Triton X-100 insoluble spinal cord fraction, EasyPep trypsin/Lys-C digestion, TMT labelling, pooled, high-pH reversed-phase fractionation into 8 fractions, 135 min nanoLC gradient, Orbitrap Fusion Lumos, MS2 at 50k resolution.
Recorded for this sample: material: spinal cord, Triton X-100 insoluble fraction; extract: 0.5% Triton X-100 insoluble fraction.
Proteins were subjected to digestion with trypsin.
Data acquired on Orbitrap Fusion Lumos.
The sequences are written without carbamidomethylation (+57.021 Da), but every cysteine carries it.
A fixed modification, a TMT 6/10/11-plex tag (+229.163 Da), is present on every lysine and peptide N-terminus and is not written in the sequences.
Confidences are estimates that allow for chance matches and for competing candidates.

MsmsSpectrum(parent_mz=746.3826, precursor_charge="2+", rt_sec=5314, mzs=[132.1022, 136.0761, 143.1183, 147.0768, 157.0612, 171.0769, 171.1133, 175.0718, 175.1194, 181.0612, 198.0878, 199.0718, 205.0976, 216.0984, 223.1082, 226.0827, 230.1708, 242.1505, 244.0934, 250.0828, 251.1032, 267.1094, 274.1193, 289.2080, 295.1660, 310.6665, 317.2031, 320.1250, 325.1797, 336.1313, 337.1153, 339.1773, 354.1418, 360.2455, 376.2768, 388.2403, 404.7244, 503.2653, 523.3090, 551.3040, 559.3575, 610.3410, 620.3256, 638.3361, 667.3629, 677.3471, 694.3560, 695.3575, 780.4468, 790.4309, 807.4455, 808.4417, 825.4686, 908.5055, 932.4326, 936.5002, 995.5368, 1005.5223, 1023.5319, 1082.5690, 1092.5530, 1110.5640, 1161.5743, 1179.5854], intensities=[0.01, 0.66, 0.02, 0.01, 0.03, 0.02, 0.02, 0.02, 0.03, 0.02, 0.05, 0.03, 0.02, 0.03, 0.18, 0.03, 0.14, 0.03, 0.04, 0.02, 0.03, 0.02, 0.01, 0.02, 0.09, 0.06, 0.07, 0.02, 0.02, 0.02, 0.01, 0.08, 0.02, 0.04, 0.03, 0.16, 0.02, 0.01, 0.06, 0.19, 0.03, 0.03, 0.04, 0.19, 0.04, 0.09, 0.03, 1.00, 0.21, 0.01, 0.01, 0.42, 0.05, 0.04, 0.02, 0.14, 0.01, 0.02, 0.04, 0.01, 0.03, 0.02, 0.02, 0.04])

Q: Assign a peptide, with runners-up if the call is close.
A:
* SAYSGLQSSSYL [confident]

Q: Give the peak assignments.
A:
b5 695.3575
imm(Y) 136.0761
b6 808.4417
a6 780.4468
b4 638.3361
b3 551.3040
int(YS-CO) 223.1082
b2 388.2403
whole tag 230.1708
b7 936.5002
y2 295.1660
b5-H2O 677.3471
b1 317.2031
a3 523.3090
int(QS-H2O) 198.0878
a2 360.2455
a5 667.3629
b10-H2O 1179.5854
a7 908.5055
b8 1023.5319
b4-H2O 620.3256
int(SS-H2O) 157.0612
int(YS) 251.1032
int(QS) 216.0984
a4 610.3410
b9-H2O 1092.5530
int(LQ) 242.1505
int(GL-CO) 143.1183
b8-H2O 1005.5223
int(GL) 171.1133
a1 289.2080
b9 1110.5640
int(SS) 175.0718
a8 995.5368
a9 1082.5690
int(SS-CO) 147.0768
y1 132.1022
b6-H2O 790.4309

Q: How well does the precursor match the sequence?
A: The deviation from the calculated m/z of 746.3801 is +3.4 ppm.

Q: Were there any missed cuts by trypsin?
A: Count: 0.

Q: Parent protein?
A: Neurofilament light polypeptide (Nefl, P08551), residues 423 to 434.

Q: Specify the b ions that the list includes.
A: b1, b2, b3, b4, b5, b6, b7, b8 and b9.